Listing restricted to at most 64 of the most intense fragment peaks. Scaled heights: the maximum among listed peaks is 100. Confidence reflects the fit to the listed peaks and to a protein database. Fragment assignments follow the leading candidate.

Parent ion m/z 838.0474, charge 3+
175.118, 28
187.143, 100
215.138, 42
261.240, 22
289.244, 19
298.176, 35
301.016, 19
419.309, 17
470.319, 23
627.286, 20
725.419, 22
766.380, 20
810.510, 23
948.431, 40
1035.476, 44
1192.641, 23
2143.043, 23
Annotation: a2 at 187.14, y9 at 1035.48, b2 at 215.14, y8 at 948.43, b3-H2O at 298.18, y1 at 175.12
Peptide call: TITLQVM(+15.99)DDSKNDSPNGMTWSR, tentative, 60%
Measured neutral mass: 2511.120 Da

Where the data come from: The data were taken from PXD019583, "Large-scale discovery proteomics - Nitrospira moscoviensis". The sample derives from Nitrospira moscoviensis. Recorded for this sample: run type: fraction series; strain: M-1; genome: NZ_CP011801.1; material: cells; medium: NOB mineral salts medium with nitrite; setting: membrane bioreactor, steady state; extract: soluble protein fraction, high pH reversed-phase fractionated; fraction: high pH fraction 6. Cleaved with trypsin. The instrument was Q Exactive.